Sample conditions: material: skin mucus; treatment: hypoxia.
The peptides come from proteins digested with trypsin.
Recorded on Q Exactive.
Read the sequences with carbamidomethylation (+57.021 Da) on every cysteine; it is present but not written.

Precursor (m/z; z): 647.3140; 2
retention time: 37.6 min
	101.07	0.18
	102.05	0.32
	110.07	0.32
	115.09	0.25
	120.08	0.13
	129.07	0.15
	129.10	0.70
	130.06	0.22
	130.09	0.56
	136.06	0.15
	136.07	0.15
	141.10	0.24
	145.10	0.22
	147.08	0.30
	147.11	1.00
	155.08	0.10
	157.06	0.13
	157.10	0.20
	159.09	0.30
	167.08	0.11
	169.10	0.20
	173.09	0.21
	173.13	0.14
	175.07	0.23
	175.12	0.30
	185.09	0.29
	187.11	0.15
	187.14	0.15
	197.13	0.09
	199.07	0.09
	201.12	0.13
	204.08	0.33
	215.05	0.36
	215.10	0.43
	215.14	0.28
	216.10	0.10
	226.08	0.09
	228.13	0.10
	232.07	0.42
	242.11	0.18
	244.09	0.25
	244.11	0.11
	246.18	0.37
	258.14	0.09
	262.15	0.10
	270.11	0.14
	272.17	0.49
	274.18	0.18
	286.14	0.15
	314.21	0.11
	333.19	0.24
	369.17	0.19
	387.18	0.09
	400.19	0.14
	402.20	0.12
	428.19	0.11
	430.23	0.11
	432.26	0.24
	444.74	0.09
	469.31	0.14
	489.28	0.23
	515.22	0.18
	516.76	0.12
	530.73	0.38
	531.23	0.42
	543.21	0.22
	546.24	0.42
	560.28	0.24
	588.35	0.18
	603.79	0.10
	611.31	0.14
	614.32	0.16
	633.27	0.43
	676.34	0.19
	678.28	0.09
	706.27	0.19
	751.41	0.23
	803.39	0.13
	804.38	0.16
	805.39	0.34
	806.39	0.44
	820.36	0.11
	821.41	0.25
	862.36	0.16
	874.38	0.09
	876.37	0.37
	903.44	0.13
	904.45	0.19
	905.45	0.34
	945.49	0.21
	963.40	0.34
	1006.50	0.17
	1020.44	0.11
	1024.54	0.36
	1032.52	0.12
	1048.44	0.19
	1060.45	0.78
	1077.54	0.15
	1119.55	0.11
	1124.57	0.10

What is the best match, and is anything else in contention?
SSSSGHYVGWVK
P(correct): 0.99
Next best: none found

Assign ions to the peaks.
[(110.07, "imm(H)"), (129.10, "y1-H2O"), (130.09, "y1-NH3"), (136.07, "imm(Y)"), (147.08, "a2"), (147.11, "y1"), (157.06, "b2-H2O"), (159.09, "imm(W)"), (175.07, "b2"), (244.09, "b3-H2O"), (246.18, "y2"), (400.19, "internal HYV"), (432.26, "y3"), (444.74, "y7²⁺"), (489.28, "y4"), (515.22, "a6"), (516.76, "y9²⁺"), (543.21, "b6"), (560.28, "y10²⁺"), (588.35, "y5"), (603.79, "y11²⁺"), (678.28, "a7"), (706.27, "b7"), (751.41, "y6"), (862.36, "b9"), (945.49, "y8"), (1020.44, "a10"), (1032.52, "y9"), (1048.44, "b10"), (1119.55, "y10")]

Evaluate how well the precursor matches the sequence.
The mass error is -1.2 ppm, as the calculated m/z is 647.3148.